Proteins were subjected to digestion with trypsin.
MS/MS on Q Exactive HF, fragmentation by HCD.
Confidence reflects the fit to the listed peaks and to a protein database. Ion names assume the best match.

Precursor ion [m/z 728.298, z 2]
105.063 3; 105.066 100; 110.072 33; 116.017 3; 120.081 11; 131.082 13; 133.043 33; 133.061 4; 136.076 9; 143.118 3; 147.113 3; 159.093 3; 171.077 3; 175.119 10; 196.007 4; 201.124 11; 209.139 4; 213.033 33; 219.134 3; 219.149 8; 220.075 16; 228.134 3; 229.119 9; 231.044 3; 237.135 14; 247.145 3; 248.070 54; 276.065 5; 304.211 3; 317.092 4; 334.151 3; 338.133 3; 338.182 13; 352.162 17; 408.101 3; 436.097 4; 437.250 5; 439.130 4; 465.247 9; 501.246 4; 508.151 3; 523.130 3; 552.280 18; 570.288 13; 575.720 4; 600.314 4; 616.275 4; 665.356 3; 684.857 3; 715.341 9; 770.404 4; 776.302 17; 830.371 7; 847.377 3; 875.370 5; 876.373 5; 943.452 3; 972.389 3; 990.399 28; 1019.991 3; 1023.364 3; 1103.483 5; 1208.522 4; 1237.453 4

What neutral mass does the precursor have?
The calculation (m/z − 1.00728) × 2 returns 1454.581 Da.

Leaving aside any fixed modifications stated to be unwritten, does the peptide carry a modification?
Yes (carbamidomethylation on C2 and carbamidomethylation on C3).

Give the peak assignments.
b2 = 248.070, C(cam) immonium = 133.043, H immonium = 110.072, y5-H2O = 552.280, internal-HVD = 352.162, a2 = 220.075, internal-SLH = 338.182, y5 = 570.288, y2-H2O = 201.124, Y immonium = 136.076, internal-LHVD = 465.247, internal-SLHV = 437.250, y10 = 1208.522, y7 = 770.404, b10 = 1237.453, internal-YSLH = 501.246, internal-C[+57.0215]C[+57.0215]D = 436.097, internal-C[+57.0215]DY = 439.130, y2 = 219.134, y6-H2O = 665.356, b3 = 408.101, b4 = 523.130, b8 = 1023.364

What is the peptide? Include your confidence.
SC[+57.0215]C[+57.0215]DYSLHVDIS, 99%

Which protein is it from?
Dihydropyrimidinase-related protein 2 (DPYSL2, Q16555), residues 131 to 142.

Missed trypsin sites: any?
None.

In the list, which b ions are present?
b2, b3, b4, b8 and b10.